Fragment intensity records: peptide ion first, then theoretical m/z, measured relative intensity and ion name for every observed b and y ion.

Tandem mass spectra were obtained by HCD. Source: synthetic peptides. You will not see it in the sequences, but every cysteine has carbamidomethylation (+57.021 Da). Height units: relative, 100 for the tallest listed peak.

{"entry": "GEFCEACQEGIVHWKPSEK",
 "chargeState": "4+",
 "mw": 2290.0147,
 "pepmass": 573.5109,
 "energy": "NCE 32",
 "ions": [[147.113, 20, "y1"], [187.071, 50, "b2"], [276.155, 6, "y2"], [334.140, 19, "b3"], [363.187, 8, "y3"], [394.221, 2, "y10^3+"], [456.240, 38, "y7^2+"], [460.240, 87, "y4"], [494.170, 13, "b4"], [505.775, 28, "y8^2+"], [533.265, 13, "y13^3+"], [562.317, 7, "y9^2+"], [588.335, 33, "y5"], [590.827, 100, "y10^2+"], [623.213, 18, "b5"], [653.301, 7, "y16^3+"], [655.349, 62, "y11^2+"], [694.250, 21, "b6"], [719.378, 27, "y12^2+"], [774.414, 45, "y6"], [799.393, 27, "y13^2+"], [834.912, 23, "y14^2+"], [854.281, 5, "b7"], [899.433, 18, "y15^2+"], [911.473, 37, "y7"], [979.448, 4, "y16^2+"], [1010.542, 14, "y8"], [1180.647, 8, "y10"], [1309.690, 4, "y11"]]}

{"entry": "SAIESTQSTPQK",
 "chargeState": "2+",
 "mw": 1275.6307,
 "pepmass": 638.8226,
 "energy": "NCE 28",
 "ions": [[147.113, 5, "y1"], [159.076, 18, "b2"], [272.160, 31, "b3"], [275.171, 3, "y2"], [372.224, 58, "y3"], [401.203, 15, "b4"], [473.272, 18, "y4"], [488.235, 3, "b5"], [503.246, 2, "y9^2+"], [559.788, 15, "y10^2+"], [560.304, 25, "y5"], [589.283, 1, "b6"], [688.362, 17, "y6"], [717.341, 3, "b7"], [789.410, 28, "y7"], [804.373, 2, "b8"], [876.442, 92, "y8"], [1005.485, 100, "y9"], [1118.569, 18, "y10"]]}

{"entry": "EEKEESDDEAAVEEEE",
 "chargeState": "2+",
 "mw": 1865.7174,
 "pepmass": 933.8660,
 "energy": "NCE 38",
 "ions": [[148.060, 34, "y1"], [259.092, 100, "b2"], [277.103, 10, "y2"], [406.146, 2, "y3"], [481.683, 2, "b8^2+"], [516.230, 9, "b4"], [535.188, 2, "y4"], [546.204, 6, "b9^2+"], [581.723, 4, "b10^2+"], [645.273, 6, "b5"], [732.305, 2, "b6"], [847.332, 4, "b7"], [962.359, 7, "b8"], [1091.401, 6, "b9"], [1162.438, 5, "b10"], [1233.475, 7, "b11"], [1332.544, 1, "b12"]]}

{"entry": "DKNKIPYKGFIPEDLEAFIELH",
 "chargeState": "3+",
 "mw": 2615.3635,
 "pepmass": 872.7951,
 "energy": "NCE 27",
 "ions": [[156.077, 40, "y1"], [244.129, 8, "b2"], [269.161, 16, "y2"], [358.172, 6, "b3"], [398.203, 8, "y3"], [486.267, 14, "b4"], [494.285, 4, "b8^2+"], [511.287, 4, "y4"], [522.795, 2, "b9^2+"], [596.330, 20, "b10^2+"], [599.351, 40, "b5"], [652.872, 100, "b11^2+"], [656.825, 60, "y11^2+"], [658.356, 6, "y5"], [701.398, 4, "b12^2+"], [713.367, 8, "y12^2+"], [729.393, 12, "y6"], [765.919, 4, "b13^2+"], [823.433, 10, "b14^2+"], [858.436, 14, "y7"], [859.467, 6, "b7"], [879.459, 4, "y15^2+"], [879.975, 10, "b15^2+"], [944.496, 6, "b16^2+"], [971.520, 8, "y8"], [980.015, 6, "b17^2+"], [987.562, 4, "b8"], [1009.517, 44, "y17^2+"], [1053.549, 10, "b18^2+"], [1066.059, 14, "y18^2+"], [1086.547, 8, "y9"], [1110.091, 6, "b19^2+"], [1130.107, 6, "y19^2+"], [1187.128, 8, "y20^2+"], [1191.652, 4, "b10"], [1215.589, 4, "y10"], [1231.154, 14, "b21^2+"], [1304.736, 18, "b11"], [1312.642, 40, "y11"]]}

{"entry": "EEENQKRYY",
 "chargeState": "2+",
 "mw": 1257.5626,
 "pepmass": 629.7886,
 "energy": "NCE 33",
 "ions": [[182.081, 15, "y1"], [259.092, 36, "b2"], [345.145, 21, "y2"], [379.203, 7, "y5^2+"], [388.135, 9, "b3"], [436.225, 31, "y6^2+"], [457.720, 19, "b7^2+"], [500.746, 50, "y7^2+"], [501.246, 100, "y3"], [502.178, 4, "b4"], [539.252, 44, "b8^2+"], [565.267, 40, "y8^2+"], [629.341, 84, "y4"], [757.399, 50, "y5"], [871.442, 79, "y6"], [914.433, 8, "b7"], [1000.485, 69, "y7"], [1077.496, 6, "b8"], [1129.527, 4, "y8"]]}

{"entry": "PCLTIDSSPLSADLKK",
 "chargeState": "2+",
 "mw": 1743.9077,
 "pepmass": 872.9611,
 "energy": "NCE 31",
 "ions": [[147.113, 6, "y1"], [258.091, 100, "b2"], [275.208, 16, "y2"], [371.175, 58, "b3"], [388.292, 16, "y3"], [472.222, 32, "b4"], [503.319, 6, "y4"], [574.356, 3, "y5"], [585.307, 10, "b5"], [661.388, 13, "y6"], [700.333, 23, "b6"], [824.435, 16, "y15^2+"], [871.525, 39, "y8"], [874.398, 6, "b8"], [958.557, 19, "y9"], [1045.589, 39, "y10"], [1160.616, 68, "y11"], [1273.700, 26, "y12"], [1357.630, 6, "b13"], [1374.747, 39, "y13"], [1487.832, 26, "y14"]]}

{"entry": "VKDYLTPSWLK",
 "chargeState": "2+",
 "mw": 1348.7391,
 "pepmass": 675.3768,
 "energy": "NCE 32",
 "ions": [[147.113, 49, "y1"], [228.171, 32, "b2"], [260.197, 28, "y2"], [343.198, 24, "b3"], [446.276, 10, "y3"], [619.345, 10, "b5"], [625.843, 35, "y10^2+"], [630.361, 70, "y5"], [720.393, 9, "b6"], [731.409, 48, "y6"], [844.493, 24, "y7"], [904.477, 5, "b8"], [1007.556, 28, "y8"], [1090.557, 8, "b9"], [1122.583, 100, "y9"], [1250.678, 8, "y10"]]}

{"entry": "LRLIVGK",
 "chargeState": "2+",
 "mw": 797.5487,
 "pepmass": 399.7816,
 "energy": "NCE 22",
 "ions": [[147.113, 39, "y1"], [204.134, 76, "y2"], [270.192, 7, "b2"], [303.203, 21, "y3"], [343.240, 2, "y6^2+"], [383.277, 4, "b3"], [416.287, 2, "y4"], [496.361, 45, "b4"], [529.371, 9, "y5"], [595.429, 100, "b5"], [652.450, 83, "b6"], [685.472, 2, "y6"]]}

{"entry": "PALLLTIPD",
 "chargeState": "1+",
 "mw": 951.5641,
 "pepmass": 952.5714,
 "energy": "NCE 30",
 "ions": [[169.097, 18, "b2"], [231.098, 14, "y2"], [282.181, 80, "b3"], [344.182, 2, "y3"], [395.265, 100, "b4"], [508.349, 51, "b5"], [609.397, 53, "b6"], [722.481, 6, "b7"]]}

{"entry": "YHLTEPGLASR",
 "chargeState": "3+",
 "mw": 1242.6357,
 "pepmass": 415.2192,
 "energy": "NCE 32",
 "ions": [[167.098, 1, "y3^2+"], [175.119, 29, "y1"], [223.640, 3, "y4^2+"], [262.151, 22, "y2"], [300.677, 29, "y6^2+"], [301.130, 71, "b2"], [333.188, 100, "y3"], [371.182, 2, "b6^2+"], [414.214, 38, "b3"], [415.722, 1, "y8^2+"], [446.272, 41, "y4"], [503.294, 91, "y5"], [515.261, 10, "b4"], [600.346, 27, "y6"], [644.304, 27, "b5"], [798.378, 11, "b7"]]}